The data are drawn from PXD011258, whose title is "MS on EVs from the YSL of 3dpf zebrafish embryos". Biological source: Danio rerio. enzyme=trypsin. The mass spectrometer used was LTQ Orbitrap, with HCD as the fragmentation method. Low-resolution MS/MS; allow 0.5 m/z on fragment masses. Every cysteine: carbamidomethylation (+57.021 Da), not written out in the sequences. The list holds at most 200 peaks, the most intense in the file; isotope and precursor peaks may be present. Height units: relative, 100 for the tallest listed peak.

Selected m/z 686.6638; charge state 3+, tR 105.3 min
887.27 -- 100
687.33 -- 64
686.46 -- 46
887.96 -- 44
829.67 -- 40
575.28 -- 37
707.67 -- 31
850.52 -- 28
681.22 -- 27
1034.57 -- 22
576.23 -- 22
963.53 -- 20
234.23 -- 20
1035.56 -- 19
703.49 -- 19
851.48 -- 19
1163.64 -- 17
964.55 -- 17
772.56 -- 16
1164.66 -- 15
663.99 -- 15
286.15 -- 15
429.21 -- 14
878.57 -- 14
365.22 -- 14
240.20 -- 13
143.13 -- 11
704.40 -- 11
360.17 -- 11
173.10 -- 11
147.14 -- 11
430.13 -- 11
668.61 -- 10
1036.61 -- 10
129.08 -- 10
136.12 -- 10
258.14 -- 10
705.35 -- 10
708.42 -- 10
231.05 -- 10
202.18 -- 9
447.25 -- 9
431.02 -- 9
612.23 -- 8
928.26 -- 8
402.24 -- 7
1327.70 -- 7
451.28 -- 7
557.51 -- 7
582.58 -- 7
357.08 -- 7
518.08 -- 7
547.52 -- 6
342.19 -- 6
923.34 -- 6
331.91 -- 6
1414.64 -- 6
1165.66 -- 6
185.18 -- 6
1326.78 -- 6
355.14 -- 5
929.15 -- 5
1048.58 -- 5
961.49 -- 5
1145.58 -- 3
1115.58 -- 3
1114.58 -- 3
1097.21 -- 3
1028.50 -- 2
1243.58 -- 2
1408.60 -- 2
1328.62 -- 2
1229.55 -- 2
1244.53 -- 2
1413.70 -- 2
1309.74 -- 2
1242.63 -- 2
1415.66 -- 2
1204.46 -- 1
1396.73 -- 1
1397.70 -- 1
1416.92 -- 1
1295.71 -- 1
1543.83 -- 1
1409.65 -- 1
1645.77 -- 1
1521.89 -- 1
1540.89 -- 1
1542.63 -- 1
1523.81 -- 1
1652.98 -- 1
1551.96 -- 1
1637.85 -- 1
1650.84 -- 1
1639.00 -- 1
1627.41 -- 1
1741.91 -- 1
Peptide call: DGIDDESYEAIFKPIMSK
ID confidence: 0.99
Modified residues: none | Molecular formula: C91H140N20O32S | Mass error: +1.6 ppm | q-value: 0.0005 | Protein match: Histone deacetylase 1 (hdac1, A0A2R8QIW0) | Species: Danio rerio | Neutral mass: 2056.970 Da | Residues the ladder does not order: D1-G2, D5-E6, P14-I15
Labelled peaks:
y15^2	887.27
y14^2	829.67
y5	575.28
y12^2	707.67
y7	850.52
y9	1034.57
y8	963.53
y2	234.23
y6	703.49
y7+i	851.48
y10	1163.64
y10+i	1164.66
y11^2	663.99
b3	286.15
y3	365.22
y6+i	704.40
b2	173.10
y1	147.14
y1-18	129.08
Y immonium	136.12
a3	258.14
y10^2	582.58
y9^2	518.08
y11	1326.78
y10-18	1145.58
y12	1413.70